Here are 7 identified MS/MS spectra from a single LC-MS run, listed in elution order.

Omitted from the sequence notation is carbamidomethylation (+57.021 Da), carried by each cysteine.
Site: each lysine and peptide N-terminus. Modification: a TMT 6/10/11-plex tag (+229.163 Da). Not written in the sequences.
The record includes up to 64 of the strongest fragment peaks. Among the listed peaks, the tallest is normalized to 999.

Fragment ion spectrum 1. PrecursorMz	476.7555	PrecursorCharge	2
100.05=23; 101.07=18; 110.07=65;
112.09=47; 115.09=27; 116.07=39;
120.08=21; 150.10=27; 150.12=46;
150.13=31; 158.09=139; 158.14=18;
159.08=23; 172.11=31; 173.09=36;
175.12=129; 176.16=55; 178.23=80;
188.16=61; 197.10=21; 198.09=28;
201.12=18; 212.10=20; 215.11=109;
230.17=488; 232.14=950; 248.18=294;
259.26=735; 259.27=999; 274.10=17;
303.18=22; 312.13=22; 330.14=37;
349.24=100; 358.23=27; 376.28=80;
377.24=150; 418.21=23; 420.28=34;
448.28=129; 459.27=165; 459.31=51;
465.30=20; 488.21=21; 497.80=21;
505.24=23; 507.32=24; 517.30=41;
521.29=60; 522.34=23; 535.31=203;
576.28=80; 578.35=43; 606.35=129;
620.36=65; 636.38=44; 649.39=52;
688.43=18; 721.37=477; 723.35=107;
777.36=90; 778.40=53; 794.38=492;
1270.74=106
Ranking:
* FASADGR: 0.99
Modifications: only the fixed ones
Formula: C38[13C]4H66N11[15N]O13
Calculated monoisotopic mass: 951.4977 Da
Protein: Large ribosomal subunit protein bL31 (rpmE, Q03223)
Neutral mass: 951.496 Da
Explained peaks:
100.05=23 [n/a]; 101.07=18 [n/a]; 110.07=65 [n/a];
112.09=47 [immonium R-NH3]; 115.09=27 [n/a]; 116.07=39 [n/a];
120.08=21 [immonium F]; 150.10=27 [n/a]; 150.12=46 [n/a];
150.13=31 [n/a]; 158.09=139 [y1-NH3]; 158.14=18 [n/a];
159.08=23 [n/a]; 172.11=31 [n/a]; 173.09=36 [n/a];
175.12=129 [y1]; 176.16=55 [n/a]; 178.23=80 [n/a];
188.16=61 [n/a]; 197.10=21 [n/a]; 198.09=28 [n/a];
201.12=18 [n/a]; 212.10=20 [n/a]; 215.11=109 [y2-NH3];
230.17=488 [intact tag]; 232.14=950 [y2]; 248.18=294 [n/a];
259.26=735 [n/a]; 259.27=999 [n/a]; 274.10=17 [internal-SAD];
303.18=22 [n/a]; 312.13=22 [n/a]; 330.14=37 [y3-NH3];
349.24=100 [a1]; 358.23=27 [n/a]; 376.28=80 [n/a];
377.24=150 [b1]; 418.21=23 [y4]; 420.28=34 [a2];
448.28=129 [b2]; 459.27=165 [n/a]; 459.31=51 [n/a];
465.30=20 [n/a]; 488.21=21 [y5-NH3]; 497.80=21 [n/a];
505.24=23 [y5]; 507.32=24 [a3]; 517.30=41 [b3-H2O];
521.29=60 [n/a]; 522.34=23 [n/a]; 535.31=203 [b3];
576.28=80 [y6]; 578.35=43 [a4]; 606.35=129 [b4];
620.36=65 [n/a]; 636.38=44 [n/a]; 649.39=52 [n/a];
688.43=18 [n/a]; 721.37=477 [b5]; 723.35=107 [n/a];
777.36=90 [n/a]; 778.40=53 [b6]; 794.38=492 [n/a];
1270.74=106 [n/a]

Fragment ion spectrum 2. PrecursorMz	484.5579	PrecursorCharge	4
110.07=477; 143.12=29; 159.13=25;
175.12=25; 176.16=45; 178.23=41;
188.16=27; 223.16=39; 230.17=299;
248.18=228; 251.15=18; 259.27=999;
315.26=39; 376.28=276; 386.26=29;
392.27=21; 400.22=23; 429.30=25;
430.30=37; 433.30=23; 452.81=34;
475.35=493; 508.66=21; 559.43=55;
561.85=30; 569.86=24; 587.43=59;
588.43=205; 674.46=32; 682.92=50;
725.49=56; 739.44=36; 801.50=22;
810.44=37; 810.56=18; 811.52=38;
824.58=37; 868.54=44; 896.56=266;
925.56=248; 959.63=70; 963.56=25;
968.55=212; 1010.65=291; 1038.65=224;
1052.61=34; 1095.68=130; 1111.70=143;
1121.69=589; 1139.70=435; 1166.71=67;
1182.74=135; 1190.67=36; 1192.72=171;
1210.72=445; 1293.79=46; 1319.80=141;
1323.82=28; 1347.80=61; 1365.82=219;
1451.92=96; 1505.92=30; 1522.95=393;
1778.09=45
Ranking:
* SKHGGLTAHIVK: 0.99
Modifications: only the fixed ones
Formula: C79[13C]12H154N21[15N]3O21
Calculated monoisotopic mass: 1934.2034 Da
Protein: Probable inactive metalloprotease YmfF (ymfF, O31764)
Neutral mass: 1934.202 Da
Explained peaks:
110.07=477 [immonium H]; 143.12=29 [n/a]; 159.13=25 [n/a];
175.12=25 [n/a]; 176.16=45 [n/a]; 178.23=41 [n/a];
188.16=27 [n/a]; 223.16=39 [internal-HI-CO]; 230.17=299 [intact tag];
248.18=228 [n/a]; 251.15=18 [internal-HI]; 259.27=999 [n/a];
315.26=39 [n/a]; 376.28=276 [y1]; 386.26=29 [n/a];
392.27=21 [n/a]; 400.22=23 [n/a]; 429.30=25 [n/a];
430.30=37 [n/a]; 433.30=23 [n/a]; 452.81=34 [n/a];
475.35=493 [y2]; 508.66=21 [n/a]; 559.43=55 [n/a];
561.85=30 [n/a]; 569.86=24 [n/a]; 587.43=59 [n/a];
588.43=205 [y3]; 674.46=32 [b2]; 682.92=50 [n/a];
725.49=56 [y4]; 739.44=36 [n/a]; 801.50=22 [y11-NH3^2];
810.44=37 [n/a]; 810.56=18 [n/a]; 811.52=38 [b3];
824.58=37 [n/a]; 868.54=44 [b4]; 896.56=266 [n/a];
925.56=248 [b5]; 959.63=70 [n/a]; 963.56=25 [n/a];
968.55=212 [n/a]; 1010.65=291 [y7]; 1038.65=224 [b6];
1052.61=34 [n/a]; 1095.68=130 [n/a]; 1111.70=143 [a7];
1121.69=589 [b7-H2O]; 1139.70=435 [b7]; 1166.71=67 [n/a];
1182.74=135 [n/a]; 1190.67=36 [n/a]; 1192.72=171 [b8-H2O];
1210.72=445 [n/a]; 1293.79=46 [n/a]; 1319.80=141 [a9];
1323.82=28 [n/a]; 1347.80=61 [b9]; 1365.82=219 [n/a];
1451.92=96 [n/a]; 1505.92=30 [n/a]; 1522.95=393 [n/a];
1778.09=45 [n/a]

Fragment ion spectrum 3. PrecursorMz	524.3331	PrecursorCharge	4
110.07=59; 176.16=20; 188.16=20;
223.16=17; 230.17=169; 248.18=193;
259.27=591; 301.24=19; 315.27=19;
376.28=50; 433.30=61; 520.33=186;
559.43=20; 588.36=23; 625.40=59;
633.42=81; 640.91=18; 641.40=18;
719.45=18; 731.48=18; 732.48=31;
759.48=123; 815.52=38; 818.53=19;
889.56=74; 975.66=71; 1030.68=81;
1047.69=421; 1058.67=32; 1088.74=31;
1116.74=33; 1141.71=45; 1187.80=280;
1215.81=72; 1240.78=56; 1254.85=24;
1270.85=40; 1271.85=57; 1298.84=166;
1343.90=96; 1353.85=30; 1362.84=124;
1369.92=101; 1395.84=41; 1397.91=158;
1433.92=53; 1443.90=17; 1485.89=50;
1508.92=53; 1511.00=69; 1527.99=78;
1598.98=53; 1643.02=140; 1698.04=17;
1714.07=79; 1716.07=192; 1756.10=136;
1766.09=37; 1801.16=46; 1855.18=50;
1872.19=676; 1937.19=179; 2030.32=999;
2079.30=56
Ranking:
* KGDKVM[Oxidation]VISGK: 0.90
Modifications: oxidation on M6
Formula: C82[13C]16H172N18[15N]4O24S
Calculated monoisotopic mass: 2093.3054 Da
Protein: Large ribosomal subunit protein uL24 (rplX, P0CI78)
Neutral mass: 2093.303 Da
Explained peaks:
110.07=59 [n/a]; 176.16=20 [n/a]; 188.16=20 [n/a];
223.16=17 [n/a]; 230.17=169 [intact tag]; 248.18=193 [n/a];
259.27=591 [n/a]; 301.24=19 [n/a]; 315.27=19 [n/a];
376.28=50 [y1]; 433.30=61 [y2]; 520.33=186 [y3];
559.43=20 [a1]; 588.36=23 [n/a]; 625.40=59 [n/a];
633.42=81 [y4]; 640.91=18 [n/a]; 641.40=18 [n/a];
719.45=18 [n/a]; 731.48=18 [a3]; 732.48=31 [y5];
759.48=123 [b3]; 815.52=38 [y6-CH4SO]; 818.53=19 [n/a];
889.56=74 [n/a]; 975.66=71 [n/a]; 1030.68=81 [n/a];
1047.69=421 [n/a]; 1058.67=32 [n/a]; 1088.74=31 [a4];
1116.74=33 [b4]; 1141.71=45 [n/a]; 1187.80=280 [n/a];
1215.81=72 [b5]; 1240.78=56 [n/a]; 1254.85=24 [n/a];
1270.85=40 [n/a]; 1271.85=57 [y8-CH4SO]; 1298.84=166 [b6-CH4SO];
1343.90=96 [n/a]; 1353.85=30 [n/a]; 1362.84=124 [b6];
1369.92=101 [n/a]; 1395.84=41 [n/a]; 1397.91=158 [b7-CH4SO];
1433.92=53 [n/a]; 1443.90=17 [b7-H2O]; 1485.89=50 [n/a];
1508.92=53 [n/a]; 1511.00=69 [b8-CH4SO]; 1527.99=78 [n/a];
1598.98=53 [n/a]; 1643.02=140 [n/a]; 1698.04=17 [n/a];
1714.07=79 [n/a]; 1716.07=192 [n/a]; 1756.10=136 [n/a];
1766.09=37 [n/a]; 1801.16=46 [n/a]; 1855.18=50 [n/a];
1872.19=676 [n/a]; 1937.19=179 [n/a]; 2030.32=999 [n/a];
2079.30=56 [n/a]

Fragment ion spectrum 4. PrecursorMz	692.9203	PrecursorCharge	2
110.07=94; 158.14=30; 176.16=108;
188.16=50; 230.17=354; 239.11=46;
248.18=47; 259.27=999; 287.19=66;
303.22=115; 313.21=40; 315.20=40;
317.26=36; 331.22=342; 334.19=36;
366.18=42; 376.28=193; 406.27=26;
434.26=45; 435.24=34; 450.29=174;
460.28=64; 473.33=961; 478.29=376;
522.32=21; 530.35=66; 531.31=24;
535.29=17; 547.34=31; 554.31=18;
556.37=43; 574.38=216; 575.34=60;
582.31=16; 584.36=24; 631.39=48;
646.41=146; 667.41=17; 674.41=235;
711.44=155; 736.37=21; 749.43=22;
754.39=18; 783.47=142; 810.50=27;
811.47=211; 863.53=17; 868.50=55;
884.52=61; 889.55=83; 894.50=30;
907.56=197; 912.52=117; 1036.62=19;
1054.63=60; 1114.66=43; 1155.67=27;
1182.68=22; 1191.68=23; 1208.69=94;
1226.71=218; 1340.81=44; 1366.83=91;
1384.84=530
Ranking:
* TFPVHTPK: 0.99
Modifications: only the fixed ones
Formula: C60[13C]8H107N13[15N]2O15
Calculated monoisotopic mass: 1383.8280 Da
Protein: Large ribosomal subunit protein bL19 (rplS, O31742)
Neutral mass: 1383.826 Da
Explained peaks:
110.07=94 [immonium H]; 158.14=30 [n/a]; 176.16=108 [n/a];
188.16=50 [n/a]; 230.17=354 [intact tag]; 239.11=46 [internal-HT];
248.18=47 [n/a]; 259.27=999 [n/a]; 287.19=66 [n/a];
303.22=115 [a1]; 313.21=40 [n/a]; 315.20=40 [n/a];
317.26=36 [n/a]; 331.22=342 [b1]; 334.19=36 [internal-PVH];
366.18=42 [n/a]; 376.28=193 [y1]; 406.27=26 [n/a];
434.26=45 [n/a]; 435.24=34 [internal-PVHT]; 450.29=174 [a2];
460.28=64 [b2-H2O]; 473.33=961 [y2]; 478.29=376 [b2];
522.32=21 [n/a]; 530.35=66 [n/a]; 531.31=24 [n/a];
535.29=17 [n/a]; 547.34=31 [a3]; 554.31=18 [n/a];
556.37=43 [y3-H2O]; 574.38=216 [y3]; 575.34=60 [b3];
582.31=16 [n/a]; 584.36=24 [n/a]; 631.39=48 [n/a];
646.41=146 [a4]; 667.41=17 [n/a]; 674.41=235 [b4];
711.44=155 [y4]; 736.37=21 [n/a]; 749.43=22 [n/a];
754.39=18 [n/a]; 783.47=142 [a5]; 810.50=27 [y5];
811.47=211 [b5]; 863.53=17 [n/a]; 868.50=55 [n/a];
884.52=61 [a6]; 889.55=83 [y6-H2O]; 894.50=30 [b6-H2O];
907.56=197 [y6]; 912.52=117 [b6]; 1036.62=19 [y7-H2O];
1054.63=60 [y7]; 1114.66=43 [n/a]; 1155.67=27 [n/a];
1182.68=22 [n/a]; 1191.68=23 [n/a]; 1208.69=94 [n/a];
1226.71=218 [n/a]; 1340.81=44 [n/a]; 1366.83=91 [n/a];
1384.84=530 [precursor]

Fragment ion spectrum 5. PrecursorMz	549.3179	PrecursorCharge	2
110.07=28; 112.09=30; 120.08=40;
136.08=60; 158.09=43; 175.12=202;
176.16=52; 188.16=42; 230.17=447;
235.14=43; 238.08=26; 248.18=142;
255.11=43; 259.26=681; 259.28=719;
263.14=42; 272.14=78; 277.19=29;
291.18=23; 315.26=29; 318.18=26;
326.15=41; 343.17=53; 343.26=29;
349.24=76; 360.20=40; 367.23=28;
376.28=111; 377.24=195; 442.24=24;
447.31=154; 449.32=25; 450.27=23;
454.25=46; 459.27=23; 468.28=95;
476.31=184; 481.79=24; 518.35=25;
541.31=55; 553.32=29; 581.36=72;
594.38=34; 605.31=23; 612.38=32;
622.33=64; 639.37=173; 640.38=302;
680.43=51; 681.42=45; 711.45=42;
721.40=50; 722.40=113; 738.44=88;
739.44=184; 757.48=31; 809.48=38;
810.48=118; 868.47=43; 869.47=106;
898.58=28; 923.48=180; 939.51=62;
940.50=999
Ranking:
* FVYVANR: 0.99
Modifications: only the fixed ones
Formula: C49[13C]4H81N12[15N]O12
Calculated monoisotopic mass: 1096.6232 Da
Protein: 6-phosphogluconolactonase (pgl, O34499)
Neutral mass: 1096.621 Da
Explained peaks:
110.07=28 [n/a]; 112.09=30 [immonium R-NH3]; 120.08=40 [immonium F];
136.08=60 [immonium Y]; 158.09=43 [y1-NH3]; 175.12=202 [y1];
176.16=52 [n/a]; 188.16=42 [n/a]; 230.17=447 [intact tag];
235.14=43 [n/a]; 238.08=26 [n/a]; 248.18=142 [n/a];
255.11=43 [n/a]; 259.26=681 [n/a]; 259.28=719 [n/a];
263.14=42 [n/a]; 272.14=78 [y2-NH3]; 277.19=29 [n/a];
291.18=23 [n/a]; 315.26=29 [n/a]; 318.18=26 [n/a];
326.15=41 [n/a]; 343.17=53 [y3-NH3]; 343.26=29 [n/a];
349.24=76 [a1]; 360.20=40 [y3]; 367.23=28 [n/a];
376.28=111 [n/a]; 377.24=195 [b1]; 442.24=24 [y4-NH3];
447.31=154 [n/a]; 449.32=25 [n/a]; 450.27=23 [n/a];
454.25=46 [n/a]; 459.27=23 [y4]; 468.28=95 [n/a];
476.31=184 [b2]; 481.79=24 [n/a]; 518.35=25 [n/a];
541.31=55 [n/a]; 553.32=29 [n/a]; 581.36=72 [n/a];
594.38=34 [n/a]; 605.31=23 [y5-NH3]; 612.38=32 [n/a];
622.33=64 [y5]; 639.37=173 [b3]; 640.38=302 [n/a];
680.43=51 [n/a]; 681.42=45 [n/a]; 711.45=42 [n/a];
721.40=50 [y6]; 722.40=113 [n/a]; 738.44=88 [b4];
739.44=184 [n/a]; 757.48=31 [n/a]; 809.48=38 [b5];
810.48=118 [n/a]; 868.47=43 [n/a]; 869.47=106 [n/a];
898.58=28 [n/a]; 923.48=180 [n/a]; 939.51=62 [n/a];
940.50=999 [n/a]

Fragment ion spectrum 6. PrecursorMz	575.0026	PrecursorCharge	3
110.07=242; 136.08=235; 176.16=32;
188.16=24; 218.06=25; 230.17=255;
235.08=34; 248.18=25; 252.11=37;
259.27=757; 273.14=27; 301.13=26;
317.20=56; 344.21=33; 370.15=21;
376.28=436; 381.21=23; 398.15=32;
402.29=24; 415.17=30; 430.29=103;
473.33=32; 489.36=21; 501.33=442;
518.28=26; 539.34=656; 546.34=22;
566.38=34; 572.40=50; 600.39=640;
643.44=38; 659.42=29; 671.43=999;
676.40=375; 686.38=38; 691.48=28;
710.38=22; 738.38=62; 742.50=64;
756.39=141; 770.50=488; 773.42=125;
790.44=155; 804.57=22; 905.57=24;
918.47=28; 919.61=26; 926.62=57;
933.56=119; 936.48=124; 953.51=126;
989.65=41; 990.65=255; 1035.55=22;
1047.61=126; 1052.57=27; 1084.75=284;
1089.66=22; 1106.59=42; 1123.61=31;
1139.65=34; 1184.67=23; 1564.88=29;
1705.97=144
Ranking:
* SLAVAVYNHYK: 0.99
Modifications: only the fixed ones
Formula: C75[13C]8H129N17[15N]2O20
Calculated monoisotopic mass: 1721.9870 Da
Protein: ATP-dependent Clp protease ATP-binding subunit ClpX (clpX, P50866)
Neutral mass: 1721.986 Da
Explained peaks:
110.07=242 [immonium H]; 136.08=235 [immonium Y]; 176.16=32 [n/a];
188.16=24 [n/a]; 218.06=25 [n/a]; 230.17=255 [intact tag];
235.08=34 [n/a]; 248.18=25 [n/a]; 252.11=37 [internal-NH];
259.27=757 [n/a]; 273.14=27 [internal-HY-CO]; 301.13=26 [internal-HY];
317.20=56 [b1]; 344.21=33 [n/a]; 370.15=21 [n/a];
376.28=436 [y1]; 381.21=23 [n/a]; 398.15=32 [n/a];
402.29=24 [a2]; 415.17=30 [internal-YNH]; 430.29=103 [b2];
473.33=32 [a3]; 489.36=21 [n/a]; 501.33=442 [b3];
518.28=26 [y6-NH3^2]; 539.34=656 [y2]; 546.34=22 [n/a];
566.38=34 [n/a]; 572.40=50 [a4]; 600.39=640 [b4];
643.44=38 [a5]; 659.42=29 [n/a]; 671.43=999 [b5];
676.40=375 [y3]; 686.38=38 [n/a]; 691.48=28 [n/a];
710.38=22 [n/a]; 738.38=62 [n/a]; 742.50=64 [a6];
756.39=141 [n/a]; 770.50=488 [b6]; 773.42=125 [y4-NH3];
790.44=155 [y4]; 804.57=22 [n/a]; 905.57=24 [a7];
918.47=28 [n/a]; 919.61=26 [n/a]; 926.62=57 [n/a];
933.56=119 [b7]; 936.48=124 [y5-NH3]; 953.51=126 [y5];
989.65=41 [n/a]; 990.65=255 [n/a]; 1035.55=22 [y6-NH3];
1047.61=126 [b8]; 1052.57=27 [y6]; 1084.75=284 [n/a];
1089.66=22 [n/a]; 1106.59=42 [y7-NH3]; 1123.61=31 [y7];
1139.65=34 [n/a]; 1184.67=23 [b9]; 1564.88=29 [n/a];
1705.97=144 [n/a]

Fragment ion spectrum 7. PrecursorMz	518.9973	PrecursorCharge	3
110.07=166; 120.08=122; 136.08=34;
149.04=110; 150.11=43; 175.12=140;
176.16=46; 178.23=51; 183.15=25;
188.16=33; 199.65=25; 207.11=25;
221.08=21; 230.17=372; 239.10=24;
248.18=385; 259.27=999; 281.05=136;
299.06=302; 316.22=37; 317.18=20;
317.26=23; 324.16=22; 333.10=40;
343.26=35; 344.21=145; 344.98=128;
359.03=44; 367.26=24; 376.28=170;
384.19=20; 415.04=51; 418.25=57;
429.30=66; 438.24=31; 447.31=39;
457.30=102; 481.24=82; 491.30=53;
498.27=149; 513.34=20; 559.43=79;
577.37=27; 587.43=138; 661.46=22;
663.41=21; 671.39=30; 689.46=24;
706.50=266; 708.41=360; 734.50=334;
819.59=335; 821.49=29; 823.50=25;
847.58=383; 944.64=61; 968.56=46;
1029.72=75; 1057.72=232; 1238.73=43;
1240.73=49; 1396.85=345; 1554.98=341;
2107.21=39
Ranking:
* KFIPLPPER: 0.99
Modifications: only the fixed ones
Formula: C69[13C]8H125N15[15N]2O16
Calculated monoisotopic mass: 1553.9699 Da
Protein: UvrABC system protein A (uvrA, O34863)
Neutral mass: 1553.970 Da
Explained peaks:
110.07=166 [n/a]; 120.08=122 [immonium F]; 136.08=34 [n/a];
149.04=110 [n/a]; 150.11=43 [n/a]; 175.12=140 [y1];
176.16=46 [n/a]; 178.23=51 [n/a]; 183.15=25 [n/a];
188.16=33 [n/a]; 199.65=25 [n/a]; 207.11=25 [n/a];
221.08=21 [n/a]; 230.17=372 [intact tag]; 239.10=24 [n/a];
248.18=385 [n/a]; 259.27=999 [n/a]; 281.05=136 [n/a];
299.06=302 [n/a]; 316.22=37 [n/a]; 317.18=20 [n/a];
317.26=23 [n/a]; 324.16=22 [internal-PPE]; 333.10=40 [n/a];
343.26=35 [n/a]; 344.21=145 [n/a]; 344.98=128 [n/a];
359.03=44 [n/a]; 367.26=24 [n/a]; 376.28=170 [n/a];
384.19=20 [y3-NH3]; 415.04=51 [n/a]; 418.25=57 [n/a];
429.30=66 [n/a]; 438.24=31 [n/a]; 447.31=39 [n/a];
457.30=102 [n/a]; 481.24=82 [y4-NH3]; 491.30=53 [n/a];
498.27=149 [y4]; 513.34=20 [n/a]; 559.43=79 [a1];
577.37=27 [n/a]; 587.43=138 [b1]; 661.46=22 [n/a];
663.41=21 [n/a]; 671.39=30 [n/a]; 689.46=24 [n/a];
706.50=266 [a2]; 708.41=360 [y6]; 734.50=334 [b2];
819.59=335 [a3]; 821.49=29 [y7]; 823.50=25 [n/a];
847.58=383 [b3]; 944.64=61 [b4]; 968.56=46 [y8];
1029.72=75 [a5]; 1057.72=232 [b5]; 1238.73=43 [n/a];
1240.73=49 [n/a]; 1396.85=345 [n/a]; 1554.98=341 [precursor];
2107.21=39 [n/a]

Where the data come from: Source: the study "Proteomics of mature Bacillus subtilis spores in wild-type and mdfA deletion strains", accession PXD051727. The sample under study is from Bacillus subtilis PY79. Recorded for this sample: strain: PY79; material: mature spores; extract: high pH reversed-phase peptide fraction; fraction: 7. The peptides result from digestion with trypsin. Instrument used: Orbitrap Fusion.